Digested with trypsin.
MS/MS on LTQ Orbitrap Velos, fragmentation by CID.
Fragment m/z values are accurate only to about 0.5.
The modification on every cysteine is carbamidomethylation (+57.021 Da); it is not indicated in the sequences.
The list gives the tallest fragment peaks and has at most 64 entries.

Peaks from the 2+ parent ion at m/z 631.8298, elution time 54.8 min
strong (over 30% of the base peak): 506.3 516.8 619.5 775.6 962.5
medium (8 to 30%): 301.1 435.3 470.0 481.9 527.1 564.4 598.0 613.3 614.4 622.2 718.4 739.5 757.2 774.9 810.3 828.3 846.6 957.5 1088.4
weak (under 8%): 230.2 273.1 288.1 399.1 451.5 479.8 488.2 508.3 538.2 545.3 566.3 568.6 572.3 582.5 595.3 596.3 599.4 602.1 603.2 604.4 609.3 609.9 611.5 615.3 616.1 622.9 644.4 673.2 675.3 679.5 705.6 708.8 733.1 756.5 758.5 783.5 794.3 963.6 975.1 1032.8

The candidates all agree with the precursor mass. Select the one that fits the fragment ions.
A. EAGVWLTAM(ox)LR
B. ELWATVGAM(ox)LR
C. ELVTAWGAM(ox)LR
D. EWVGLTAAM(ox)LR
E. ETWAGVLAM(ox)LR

E, that is, ETWAGVLAM(ox)LR. Number of matched b and y ions: 7 for A, 7 for B, 7 for C, 7 for D and 16 for E.

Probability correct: 0.99
Peak assignments: [(288.1, "y2"), (435.3, "y3"), (506.3, "y4"), (619.5, "y5"), (718.4, "y6"), (775.6, "y7"), (846.6, "y8"), (516.8, "y9++"), (545.3, "b5"), (644.4, "b6"), (757.2, "b7"), (828.3, "b8"), (1088.4, "b10"), (399.1, "b3-H2O"), (527.1, "b5-H2O"), (739.5, "b7-H2O"), (810.3, "b8-H2O"), (957.5, "b9-H2O")]